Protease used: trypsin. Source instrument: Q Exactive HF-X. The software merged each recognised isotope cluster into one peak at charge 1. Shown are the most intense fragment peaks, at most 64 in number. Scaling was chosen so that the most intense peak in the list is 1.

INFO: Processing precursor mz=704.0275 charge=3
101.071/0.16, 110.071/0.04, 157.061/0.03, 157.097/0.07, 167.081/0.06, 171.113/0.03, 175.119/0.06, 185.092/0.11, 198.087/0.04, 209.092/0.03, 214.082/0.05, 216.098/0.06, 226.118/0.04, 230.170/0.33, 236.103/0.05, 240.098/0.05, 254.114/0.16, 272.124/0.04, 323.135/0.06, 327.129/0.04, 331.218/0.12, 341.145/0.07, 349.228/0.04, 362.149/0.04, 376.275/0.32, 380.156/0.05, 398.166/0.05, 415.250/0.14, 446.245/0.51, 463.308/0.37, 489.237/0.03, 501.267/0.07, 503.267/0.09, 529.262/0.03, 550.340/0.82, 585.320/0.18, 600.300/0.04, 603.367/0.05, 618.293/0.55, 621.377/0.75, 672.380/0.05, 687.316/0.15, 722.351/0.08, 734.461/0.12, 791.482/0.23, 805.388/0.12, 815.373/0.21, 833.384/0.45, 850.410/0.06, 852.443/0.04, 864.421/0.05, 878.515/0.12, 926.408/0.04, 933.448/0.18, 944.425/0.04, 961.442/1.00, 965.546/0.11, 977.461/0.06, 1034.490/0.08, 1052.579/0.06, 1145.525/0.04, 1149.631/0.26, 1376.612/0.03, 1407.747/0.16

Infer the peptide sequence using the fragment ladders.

The precursor's neutral mass is 2109.061 Da, given m/z 704.0275 and charge 3+.

y fragments, read from the C-terminus, starting with one water and one proton (19.018):
y1 376.275: +357.257 = K(+229.16)
y2 463.308: +87.033 = S
y3 550.340: +87.032 = S
y4 621.377: +71.037 = A
y5 734.461: +113.084 = L/I
y6 791.482: +57.021 = G
y7 878.515: +87.033 = S
y8 965.546: +87.031 = S
y9 1052.579: +87.033 = S
y10 1149.631: +97.052 = P
The last y ion falls 960.44 short of MH+, which corresponds to unidentified residues

b series, read from the N-terminus, beginning at a proton (1.007):
b1 331.218: +330.211 = T with the terminal +229.16
b2 446.245: +115.027 = tentatively D
b3 503.267: +57.022 = G
b4 618.293: +115.026 = D
b6 833.384: +215.091 = a gap that could be N + T, or Q + S
b7 961.442: +128.058 = Q
b9 1145.525: +184.083 = a gap that could be P + S
b? 1376.612: +231.087 = a gap that could be A + C(+57.02)

Together the steps give [TMT6plex]-T[115.027]GD[215.091]QPSSSGLASSK[TMT6plex], with each open stretch written as its mass. L = Leu or Ile.

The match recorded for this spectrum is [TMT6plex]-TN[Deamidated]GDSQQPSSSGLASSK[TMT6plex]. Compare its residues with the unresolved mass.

N[Deamidated] weighs 115.027, for the gap of 115.027.
SQ weighs 215.091, for the gap of 215.091.
The whole peptide comes to 2109.059 Da, against 2109.061 measured.

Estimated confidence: secure, 99%
What each peak is: b7 (961.442) | y3 (550.340) | y4 (621.377) | b4 (618.293) | b2 (446.245) | b6 (833.384) | y2 (463.308) | whole tag (230.170) | y1 (376.275) | y10 (1149.631) | y6 (791.482) | b6-H2O (815.373) | a7 (933.448) | Imm-Q (101.071) | PSS-H2O internal (254.114) | b5-H2O (687.316) | y7 (878.515) | b1 (331.218) | y5 (734.461) | a6 (805.388) | PS internal (185.092) | y8 (965.546) | b3 (503.267) | PS-CO internal (157.097) | SQ internal (216.098) | y9 (1052.579) | PS-H2O internal (167.081) | y4-H2O (603.367) | PSS internal (272.124) | QP internal (226.118) | b9 (1145.525) | SQ-H2O internal (198.087) | GL internal (171.113) | b12 (1376.612) | PSSSGL internal (529.262)